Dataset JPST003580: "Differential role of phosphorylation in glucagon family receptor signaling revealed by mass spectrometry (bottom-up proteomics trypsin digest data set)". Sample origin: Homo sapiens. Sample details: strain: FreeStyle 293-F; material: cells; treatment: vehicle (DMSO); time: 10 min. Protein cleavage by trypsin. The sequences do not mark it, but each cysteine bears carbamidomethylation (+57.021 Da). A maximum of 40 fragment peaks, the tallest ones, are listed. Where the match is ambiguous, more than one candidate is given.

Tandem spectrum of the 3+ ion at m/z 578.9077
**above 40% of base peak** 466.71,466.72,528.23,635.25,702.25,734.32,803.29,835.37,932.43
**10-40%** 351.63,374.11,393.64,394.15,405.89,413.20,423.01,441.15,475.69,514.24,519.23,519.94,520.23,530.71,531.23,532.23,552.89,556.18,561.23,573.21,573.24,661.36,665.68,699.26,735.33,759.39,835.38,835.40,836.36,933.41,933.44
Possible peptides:
#1 CTSHSETPTVDDEEK - secure
Theoretical neutral mass: 1733.7050 Da | Mass error: -2.2 ppm | Cleavages seen: 7 of 14 | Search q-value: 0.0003 | Order taken from the database: C1-S5, D12-K15
Fragment matches: 351.63 [b6++]; 466.72 [y8++]; 520.23 [y4]; 528.23 [internal-PTVDD]; 573.21 [b5]; 573.24 [p-NH3+++]; 635.25 [y5]; 702.25 [b6]; 734.32 [y6]; 803.29 [b7]; 835.37 [y7]; 932.43 [y8]